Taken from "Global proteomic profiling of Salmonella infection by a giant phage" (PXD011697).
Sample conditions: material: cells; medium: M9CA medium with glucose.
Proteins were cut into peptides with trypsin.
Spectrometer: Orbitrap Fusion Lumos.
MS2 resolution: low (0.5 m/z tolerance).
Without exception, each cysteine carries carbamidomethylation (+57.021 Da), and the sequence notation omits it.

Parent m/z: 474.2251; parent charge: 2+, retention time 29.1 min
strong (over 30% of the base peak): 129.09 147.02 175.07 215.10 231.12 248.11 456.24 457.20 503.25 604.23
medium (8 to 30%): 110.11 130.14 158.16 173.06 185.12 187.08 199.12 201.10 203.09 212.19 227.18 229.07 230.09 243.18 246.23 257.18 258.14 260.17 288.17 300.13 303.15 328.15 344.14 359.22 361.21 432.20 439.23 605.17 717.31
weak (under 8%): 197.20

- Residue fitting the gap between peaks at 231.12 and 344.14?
  That is a gap of 113.02, so it matches leucine or isoleucine (L/I) (residue mass 113.08).

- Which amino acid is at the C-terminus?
  Arginine, written R.

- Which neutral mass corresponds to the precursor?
  946.436 Da; that is (m/z − 1.00728) times 2.

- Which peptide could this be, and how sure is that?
  DDLTAEQR
Confidence in the match: 0.99
Next best: none

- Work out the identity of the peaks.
  175.07 [y1], 203.09 [a2], 231.12 [b2], 303.15 [y2], 344.14 [b3], 359.22 [y6 2+], 432.20 [y3], 503.25 [y4], 604.23 [y5], 605.17 [y5 13C], 717.31 [y6]

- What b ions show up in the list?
  b2 and b3.